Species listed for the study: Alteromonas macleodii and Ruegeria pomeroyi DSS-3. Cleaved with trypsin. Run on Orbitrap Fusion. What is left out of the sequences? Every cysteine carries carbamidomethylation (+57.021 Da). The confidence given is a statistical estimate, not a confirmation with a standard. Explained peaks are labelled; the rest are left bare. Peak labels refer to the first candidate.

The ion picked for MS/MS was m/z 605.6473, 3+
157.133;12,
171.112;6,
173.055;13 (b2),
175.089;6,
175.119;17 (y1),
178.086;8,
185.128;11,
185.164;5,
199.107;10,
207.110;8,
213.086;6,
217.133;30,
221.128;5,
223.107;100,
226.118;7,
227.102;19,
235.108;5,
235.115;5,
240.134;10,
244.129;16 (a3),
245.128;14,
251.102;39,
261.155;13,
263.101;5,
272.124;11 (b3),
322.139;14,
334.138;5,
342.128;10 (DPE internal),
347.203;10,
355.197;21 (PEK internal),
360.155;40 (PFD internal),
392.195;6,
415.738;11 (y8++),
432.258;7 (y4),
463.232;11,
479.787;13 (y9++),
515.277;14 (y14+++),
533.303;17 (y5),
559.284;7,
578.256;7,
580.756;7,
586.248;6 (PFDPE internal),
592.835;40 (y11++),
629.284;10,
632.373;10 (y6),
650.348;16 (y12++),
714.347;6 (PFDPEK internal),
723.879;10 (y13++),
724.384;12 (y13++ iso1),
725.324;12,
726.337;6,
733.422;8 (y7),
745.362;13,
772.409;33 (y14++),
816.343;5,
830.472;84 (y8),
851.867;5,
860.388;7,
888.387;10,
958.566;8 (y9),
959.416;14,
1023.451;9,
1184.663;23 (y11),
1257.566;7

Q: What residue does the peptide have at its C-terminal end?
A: The residue is arginine (R).

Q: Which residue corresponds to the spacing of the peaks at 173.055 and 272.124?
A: The interval measures 99.069 and matches valine (V), residue mass 99.068.

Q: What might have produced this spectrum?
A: N[Deamidated]GVPFDPEKPTVTSGIR (prob. 95%)